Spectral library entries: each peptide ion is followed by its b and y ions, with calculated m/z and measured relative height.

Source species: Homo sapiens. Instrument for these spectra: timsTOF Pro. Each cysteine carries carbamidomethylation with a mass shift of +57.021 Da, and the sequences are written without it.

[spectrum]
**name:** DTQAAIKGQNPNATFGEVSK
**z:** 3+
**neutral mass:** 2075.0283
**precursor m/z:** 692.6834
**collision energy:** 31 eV
• 514.26 — 100 b10^2+;
• 838.43 — 97 y8;
• 457.24 — 96 b9^2+;
• 767.39 — 96 y7;
• 525.27 — 92 y10^2+;
• 738.88 — 89 y14^2+;
• 779.39 — 77 b15^2+;
• 519.28 — 67 y5;
• 666.35 — 67 y6;
• 795.42 — 66 y15^2+;
• 416.18 — 63 b4;
• 582.29 — 60 y11^2+;
• 872.42 — 60 b17^2+;
• 487.21 — 57 b5;
• 562.79 — 55 b11^2+;
• 646.32 — 54 y12^2+;
• 830.94 — 53 y16^2+;
• 333.21 — 53 y3;
• 913.47 — 53 b9;
• 785.42 — 49 b8;
• 728.39 — 47 b7;
• 1049.53 — 39 y10;
• 1027.52 — 33 b10;
• 600.30 — 28 b6;
• 866.45 — 18 y17^2+;
• 952.47 — 9 y9

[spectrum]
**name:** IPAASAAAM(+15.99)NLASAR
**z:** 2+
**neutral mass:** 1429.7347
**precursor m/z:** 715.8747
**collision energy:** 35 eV
• 849.42 — 100 y8;
• 333.19 — 88 y3;
• 353.22 — 68 b4;
• 631.35 — 52 y6;
• 1078.53 — 52 y11;
• 404.23 — 40 y4;
• 920.46 — 40 y9;
• 991.50 — 38 y10;
• 1149.57 — 28 y12;
• 1317.66 — 24 y14;
• 778.39 — 9 y7

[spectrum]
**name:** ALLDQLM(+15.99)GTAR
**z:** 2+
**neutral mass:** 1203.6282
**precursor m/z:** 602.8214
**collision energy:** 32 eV
• 541.30 — 100 b5;
• 664.34 — 94 y6;
• 1020.51 — 71 y9;
• 298.21 — 63 b3;
• 959.49 — 41 b9;
• 551.26 — 19 y5

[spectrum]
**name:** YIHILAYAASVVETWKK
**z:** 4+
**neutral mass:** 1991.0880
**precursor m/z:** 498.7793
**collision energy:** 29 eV
• 562.33 — 100 y4;
• 790.45 — 90 y6;
• 711.42 — 58 b6;
• 414.21 — 54 b3;
• 691.38 — 48 y5;
• 640.38 — 47 b5;
• 552.30 — 44 b10^2+;
• 874.48 — 20 b7;
• 889.51 — 9 y7

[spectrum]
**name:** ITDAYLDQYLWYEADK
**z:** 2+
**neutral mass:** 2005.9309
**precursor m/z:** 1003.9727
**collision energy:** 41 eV
• 564.27 — 100 b5;
• 330.17 — 92 b3;
• 333.18 — 70 y3;
• 401.20 — 59 b4;
• 924.45 — 59 y7;
• 625.28 — 58 y5;
• 811.36 — 57 y6;
• 462.22 — 57 y4;
• 1087.51 — 53 y8;
• 1083.50 — 51 b9;
• 677.35 — 30 b6;
• 920.44 — 17 b8

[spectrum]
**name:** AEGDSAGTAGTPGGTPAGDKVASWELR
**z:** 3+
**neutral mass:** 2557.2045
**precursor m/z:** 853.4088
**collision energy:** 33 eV
• 761.39 — 100 y6;
• 935.48 — 95 y19^2+;
• 899.96 — 93 y18^2+;
• 1014.51 — 88 y21^2+;
• 820.92 — 87 y16^2+;
• 531.20 — 77 b6;
• 460.17 — 69 b5;
• 1050.03 — 64 y22^2+;
• 918.38 — 58 b11;
• 1570.66 — 50 b19;
• 689.27 — 49 b8;
• 760.31 — 45 b9;
• 1328.70 — 33 y12

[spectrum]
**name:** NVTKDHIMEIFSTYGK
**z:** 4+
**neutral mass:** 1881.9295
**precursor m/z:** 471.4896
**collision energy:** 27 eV
• 367.20 — 100 y3;
• 555.28 — 82 y5;
• 808.43 — 47 b7;
• 558.29 — 32 b5;
• 702.35 — 28 y6;
• 695.35 — 21 b6;
• 939.47 — 15 b8;
• 468.25 — 12 y4;
• 408.22 — 10 y7^2+

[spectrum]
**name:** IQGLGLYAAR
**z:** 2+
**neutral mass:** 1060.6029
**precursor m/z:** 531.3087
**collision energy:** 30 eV
• 480.26 — 100 y4;
• 763.45 — 69 y7;
• 820.47 — 64 y8;
• 948.53 — 61 y9;
• 593.34 — 57 y5;
• 650.36 — 56 y6;
• 299.17 — 45 b3

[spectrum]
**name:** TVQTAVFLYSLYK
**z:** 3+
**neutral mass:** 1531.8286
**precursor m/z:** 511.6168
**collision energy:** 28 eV
• 673.36 — 100 y5;
• 329.18 — 72 b3;
• 423.26 — 67 y3;
• 600.34 — 41 b6;
• 337.18 — 37 y5^2+;
• 786.44 — 8 y6

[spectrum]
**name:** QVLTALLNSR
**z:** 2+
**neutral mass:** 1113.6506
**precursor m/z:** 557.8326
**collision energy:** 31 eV
• 774.45 — 100 y7;
• 887.53 — 86 y8;
• 673.40 — 67 y6;
• 489.28 — 47 y4;
• 376.19 — 33 y3;
• 341.22 — 25 b3;
• 602.36 — 24 y5;
• 442.27 — 20 b4;
• 986.60 — 18 y9;
• 513.30 — 18 b5;
• 853.51 — 15 b8;
• 262.15 — 14 y2

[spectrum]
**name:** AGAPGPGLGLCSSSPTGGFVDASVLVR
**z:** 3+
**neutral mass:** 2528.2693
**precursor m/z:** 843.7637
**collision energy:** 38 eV
• 621.34 — 100 b8;
• 486.34 — 73 y4;
• 702.88 — 71 y14^2+;
• 678.36 — 71 b9;
• 274.19 — 60 y2;
• 659.36 — 60 y13^2+;
• 297.16 — 58 b4;
• 746.39 — 52 y15^2+;
• 1119.62 — 51 y11;
• 1125.54 — 49 b13;
• 759.44 — 48 y7;
• 451.23 — 46 b6;
• 1062.59 — 45 y10;
• 858.50 — 44 y8;
• 1038.50 — 38 b12;
• 503.29 — 35 y9^2+;
• 573.37 — 34 y5;
• 1212.57 — 34 b14;
• 1005.57 — 33 y9;
• 644.41 — 16 y6;
• 791.44 — 16 b10;
• 1317.72 — 14 y13;
• 1220.66 — 14 y12;
• 1491.78 — 13 y15;
• 387.27 — 7 y3